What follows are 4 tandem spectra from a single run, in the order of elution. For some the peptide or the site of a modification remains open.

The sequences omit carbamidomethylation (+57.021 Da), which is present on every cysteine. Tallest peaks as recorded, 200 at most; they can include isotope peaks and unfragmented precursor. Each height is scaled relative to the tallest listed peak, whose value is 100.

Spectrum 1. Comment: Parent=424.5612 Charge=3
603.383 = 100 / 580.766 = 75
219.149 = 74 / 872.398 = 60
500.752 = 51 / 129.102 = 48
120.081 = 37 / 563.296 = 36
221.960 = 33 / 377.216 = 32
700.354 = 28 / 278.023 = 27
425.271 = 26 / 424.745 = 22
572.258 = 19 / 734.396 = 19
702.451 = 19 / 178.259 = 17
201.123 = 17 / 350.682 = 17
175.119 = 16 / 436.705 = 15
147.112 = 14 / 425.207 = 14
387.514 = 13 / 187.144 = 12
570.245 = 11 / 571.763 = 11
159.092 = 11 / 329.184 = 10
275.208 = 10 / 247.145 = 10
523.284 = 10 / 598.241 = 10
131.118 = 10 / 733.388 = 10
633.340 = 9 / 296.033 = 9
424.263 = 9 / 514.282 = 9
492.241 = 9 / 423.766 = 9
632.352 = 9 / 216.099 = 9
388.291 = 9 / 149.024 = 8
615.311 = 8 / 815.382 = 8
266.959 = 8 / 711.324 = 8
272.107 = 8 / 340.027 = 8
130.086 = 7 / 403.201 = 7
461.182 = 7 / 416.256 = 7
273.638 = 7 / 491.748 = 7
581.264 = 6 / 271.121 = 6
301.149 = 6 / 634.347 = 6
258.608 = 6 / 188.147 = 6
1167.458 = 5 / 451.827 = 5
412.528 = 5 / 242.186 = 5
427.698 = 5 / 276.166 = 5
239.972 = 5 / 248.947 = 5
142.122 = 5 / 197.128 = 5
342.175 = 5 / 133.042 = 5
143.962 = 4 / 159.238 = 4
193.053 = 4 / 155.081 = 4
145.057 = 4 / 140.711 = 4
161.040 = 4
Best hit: no confident match
Several fragments fit a peptide of similar m/z: ICKGDHWTTR [z=3] - 175.119 y_1, 276.166 y_2, 377.216 y_3, 563.296 y_4, 700.354 y_5, 711.324 b_6, 815.382 y_6, 872.398 y_7

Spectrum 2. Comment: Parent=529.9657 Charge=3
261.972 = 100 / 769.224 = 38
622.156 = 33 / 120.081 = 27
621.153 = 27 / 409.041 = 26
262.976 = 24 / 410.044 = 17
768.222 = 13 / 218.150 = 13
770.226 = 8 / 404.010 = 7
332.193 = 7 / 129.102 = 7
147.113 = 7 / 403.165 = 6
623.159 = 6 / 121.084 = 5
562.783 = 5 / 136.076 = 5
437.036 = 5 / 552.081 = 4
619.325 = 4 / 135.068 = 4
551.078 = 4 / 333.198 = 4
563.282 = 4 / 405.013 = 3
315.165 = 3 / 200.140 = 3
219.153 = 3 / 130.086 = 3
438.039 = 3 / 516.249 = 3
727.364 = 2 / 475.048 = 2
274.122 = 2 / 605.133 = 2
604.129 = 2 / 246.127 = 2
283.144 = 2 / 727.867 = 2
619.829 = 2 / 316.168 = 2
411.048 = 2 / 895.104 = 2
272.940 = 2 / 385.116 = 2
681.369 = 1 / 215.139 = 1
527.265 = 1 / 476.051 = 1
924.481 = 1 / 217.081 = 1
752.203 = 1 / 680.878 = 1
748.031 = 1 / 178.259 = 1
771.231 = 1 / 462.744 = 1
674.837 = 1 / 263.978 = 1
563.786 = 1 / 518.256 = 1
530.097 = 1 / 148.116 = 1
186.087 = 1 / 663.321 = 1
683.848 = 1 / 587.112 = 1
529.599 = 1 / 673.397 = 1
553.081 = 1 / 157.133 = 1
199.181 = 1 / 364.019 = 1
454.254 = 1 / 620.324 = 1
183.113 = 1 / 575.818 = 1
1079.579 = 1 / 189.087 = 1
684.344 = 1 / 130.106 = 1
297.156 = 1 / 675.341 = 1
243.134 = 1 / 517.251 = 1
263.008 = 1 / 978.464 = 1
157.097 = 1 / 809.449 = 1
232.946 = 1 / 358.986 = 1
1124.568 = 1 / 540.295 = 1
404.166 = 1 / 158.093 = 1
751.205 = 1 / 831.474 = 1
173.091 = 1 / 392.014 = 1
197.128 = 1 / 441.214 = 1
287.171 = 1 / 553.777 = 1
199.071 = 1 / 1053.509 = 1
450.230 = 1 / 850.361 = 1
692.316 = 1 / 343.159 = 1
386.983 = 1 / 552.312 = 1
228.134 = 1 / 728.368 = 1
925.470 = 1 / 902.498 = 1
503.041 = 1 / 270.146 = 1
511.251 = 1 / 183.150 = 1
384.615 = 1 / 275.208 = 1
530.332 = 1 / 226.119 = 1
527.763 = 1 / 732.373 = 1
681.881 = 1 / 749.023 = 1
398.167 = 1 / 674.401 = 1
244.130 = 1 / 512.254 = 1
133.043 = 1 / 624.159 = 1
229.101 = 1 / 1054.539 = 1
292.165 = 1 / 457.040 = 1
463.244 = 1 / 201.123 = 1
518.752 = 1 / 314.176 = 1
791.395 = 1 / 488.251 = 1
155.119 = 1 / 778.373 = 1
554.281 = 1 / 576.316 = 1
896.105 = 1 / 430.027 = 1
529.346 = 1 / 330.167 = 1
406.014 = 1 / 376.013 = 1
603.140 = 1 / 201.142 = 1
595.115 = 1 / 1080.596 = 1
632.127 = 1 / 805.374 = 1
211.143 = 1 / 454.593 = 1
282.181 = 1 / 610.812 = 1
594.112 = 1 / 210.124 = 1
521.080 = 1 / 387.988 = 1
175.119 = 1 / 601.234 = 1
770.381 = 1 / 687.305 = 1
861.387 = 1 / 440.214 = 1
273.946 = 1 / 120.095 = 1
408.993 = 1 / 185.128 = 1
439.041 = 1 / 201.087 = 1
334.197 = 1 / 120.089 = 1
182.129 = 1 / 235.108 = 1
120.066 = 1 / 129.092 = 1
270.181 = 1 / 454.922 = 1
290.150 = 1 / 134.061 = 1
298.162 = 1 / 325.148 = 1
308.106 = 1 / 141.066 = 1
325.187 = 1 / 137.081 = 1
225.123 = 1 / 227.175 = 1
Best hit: QVPIAPLHLSLEDR
Probability correct: 0.45
Not ruled out: LLRLGNSTDALESAK (prob. 0.05); something else (prob. 0.50)
Identified fragments (first sequence): 158.093 y_1-NH3, 175.119 y_1, 200.140 a_2, 201.142 a_2 isotope, 210.124 b_2-H2O, 228.134 b_2, 290.150 y_2, 325.187 b_3, 540.295 y_9++, 575.818 y_10++, 576.316 y_10++ isotope, 680.878 y_12++, 1079.579 y_9

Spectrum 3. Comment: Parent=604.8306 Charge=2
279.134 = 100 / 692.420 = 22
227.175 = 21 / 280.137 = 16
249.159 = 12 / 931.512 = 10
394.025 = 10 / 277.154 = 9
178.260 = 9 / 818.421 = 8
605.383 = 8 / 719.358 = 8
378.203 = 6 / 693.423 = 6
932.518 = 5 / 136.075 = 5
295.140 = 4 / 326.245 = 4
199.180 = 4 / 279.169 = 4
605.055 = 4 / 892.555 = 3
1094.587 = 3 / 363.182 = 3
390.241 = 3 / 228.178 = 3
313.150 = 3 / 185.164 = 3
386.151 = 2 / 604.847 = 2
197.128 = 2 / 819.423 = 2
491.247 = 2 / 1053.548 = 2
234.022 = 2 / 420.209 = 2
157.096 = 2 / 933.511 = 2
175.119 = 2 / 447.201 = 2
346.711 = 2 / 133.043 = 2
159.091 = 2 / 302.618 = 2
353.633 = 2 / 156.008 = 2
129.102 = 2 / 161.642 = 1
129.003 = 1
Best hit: not identified

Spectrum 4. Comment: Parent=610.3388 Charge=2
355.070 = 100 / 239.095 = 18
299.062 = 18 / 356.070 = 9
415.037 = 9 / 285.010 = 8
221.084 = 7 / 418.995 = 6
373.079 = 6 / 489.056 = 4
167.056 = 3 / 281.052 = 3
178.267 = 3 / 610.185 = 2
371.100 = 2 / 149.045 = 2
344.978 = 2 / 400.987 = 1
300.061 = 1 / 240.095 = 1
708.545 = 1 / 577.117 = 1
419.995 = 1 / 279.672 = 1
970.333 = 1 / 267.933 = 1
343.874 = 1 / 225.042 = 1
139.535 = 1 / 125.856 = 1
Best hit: no peptide assigned

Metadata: The material is from Mus musculus. Sample conditions: material: testis; time: adult; extract: 80S ribosome (monosome) proteins. Digested with trypsin. MS/MS on Orbitrap Fusion Lumos, fragmentation by HCD.